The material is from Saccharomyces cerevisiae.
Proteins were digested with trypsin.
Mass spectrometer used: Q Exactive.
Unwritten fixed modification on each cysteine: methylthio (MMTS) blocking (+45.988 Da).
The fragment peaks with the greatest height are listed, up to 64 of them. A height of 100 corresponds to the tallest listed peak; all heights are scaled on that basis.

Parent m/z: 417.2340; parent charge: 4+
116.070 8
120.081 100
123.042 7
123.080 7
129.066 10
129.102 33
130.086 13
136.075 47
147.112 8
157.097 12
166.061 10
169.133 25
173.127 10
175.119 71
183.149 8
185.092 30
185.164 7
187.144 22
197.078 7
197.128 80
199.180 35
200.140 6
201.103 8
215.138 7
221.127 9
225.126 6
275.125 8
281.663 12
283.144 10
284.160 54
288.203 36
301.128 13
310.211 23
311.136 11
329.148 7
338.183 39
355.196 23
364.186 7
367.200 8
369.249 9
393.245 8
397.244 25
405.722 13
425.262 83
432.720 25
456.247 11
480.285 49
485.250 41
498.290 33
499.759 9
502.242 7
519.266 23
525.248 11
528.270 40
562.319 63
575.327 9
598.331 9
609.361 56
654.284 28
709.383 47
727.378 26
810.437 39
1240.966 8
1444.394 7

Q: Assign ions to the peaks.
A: F immonium = 120.081; a2+ = 157.097; int PV-CO = 169.133; y1+ = 175.119; b2+ = 185.092; int LT-CO = 187.144; int PV = 197.128; int LT = 215.138; int HH = 275.125; y4++ = 281.663; b3+ = 284.160; y2+ = 288.203; int PVL = 310.211; y5++ = 355.196; a4+ = 369.249; b4+ = 397.244; y6++ = 405.722; y3+ = 425.262; y7++ = 456.247; b5-H2O+ = 480.285; b5+ = 498.290; y8++ = 499.759; y9-H2O++ = 519.266; y9++ = 528.270; y4+ = 562.319; y5+ = 709.383; y6+ = 810.437

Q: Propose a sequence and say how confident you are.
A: {"SPVLTLGSTTFHHIR": "very strong, 99%"}

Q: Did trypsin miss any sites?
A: No site was missed.